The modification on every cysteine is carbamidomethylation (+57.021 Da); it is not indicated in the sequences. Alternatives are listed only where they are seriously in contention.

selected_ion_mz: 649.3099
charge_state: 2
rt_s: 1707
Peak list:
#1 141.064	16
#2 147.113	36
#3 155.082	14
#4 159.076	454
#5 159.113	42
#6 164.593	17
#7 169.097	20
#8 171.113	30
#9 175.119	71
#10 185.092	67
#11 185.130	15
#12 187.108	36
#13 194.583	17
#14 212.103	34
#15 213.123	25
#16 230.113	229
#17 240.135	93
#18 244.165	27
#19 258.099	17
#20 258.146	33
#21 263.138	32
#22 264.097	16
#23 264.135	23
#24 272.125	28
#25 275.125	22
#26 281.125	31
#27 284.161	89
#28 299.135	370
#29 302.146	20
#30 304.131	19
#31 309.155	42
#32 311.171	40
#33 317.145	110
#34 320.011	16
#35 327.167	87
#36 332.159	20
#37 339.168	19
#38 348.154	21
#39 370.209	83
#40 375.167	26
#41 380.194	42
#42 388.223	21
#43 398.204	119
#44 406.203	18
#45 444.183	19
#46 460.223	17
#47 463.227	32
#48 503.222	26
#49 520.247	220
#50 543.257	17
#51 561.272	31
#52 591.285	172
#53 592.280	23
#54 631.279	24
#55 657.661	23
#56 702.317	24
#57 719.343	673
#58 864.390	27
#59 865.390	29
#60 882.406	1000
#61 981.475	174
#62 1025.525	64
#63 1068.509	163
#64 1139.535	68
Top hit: SAASVYAGAGGSGSR
Match confidence: almost certain, 99%
PTMs: none | Elemental formula: C52H84N18O21 | Calculated monoisotopic mass: 1296.6058 Da | Precursor mass error: -0.5 ppm | Bonds covered: 10 of 14 | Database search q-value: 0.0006
Fragment matches: y10 882.406, y9 719.343, b2 159.076, b4-18 299.135, b3 230.113, y6 520.247, y11 981.475, y7 591.285, y12 1068.509, b5-18 398.204, b4 317.145, internal ASV-18 240.135, y1 175.119, y13 1139.535, internal SV-28 159.113, internal SV 187.108, b3-18 212.103, internal ASV 258.146, y5 463.227, internal VY 263.138, b6-18 561.272, y10-18 M+1 865.390, y10-18 864.390, y6-17 503.222, y8-17 631.279, y9-17 702.317, y3-17 302.146, internal SV-18 169.097, y4 406.203, b2-18 141.064

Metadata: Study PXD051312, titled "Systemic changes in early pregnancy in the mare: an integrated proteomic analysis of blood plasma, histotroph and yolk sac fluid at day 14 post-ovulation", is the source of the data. The sample material stems from Equus caballus. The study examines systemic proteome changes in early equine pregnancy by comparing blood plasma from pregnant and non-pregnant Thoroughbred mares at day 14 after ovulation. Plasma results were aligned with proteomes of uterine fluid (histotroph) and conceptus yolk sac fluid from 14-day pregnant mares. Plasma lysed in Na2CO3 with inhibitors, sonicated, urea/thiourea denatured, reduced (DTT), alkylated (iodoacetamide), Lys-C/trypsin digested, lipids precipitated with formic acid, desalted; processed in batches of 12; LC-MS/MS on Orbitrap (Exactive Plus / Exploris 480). For digestion, trypsin was used. Frag. method: HCD.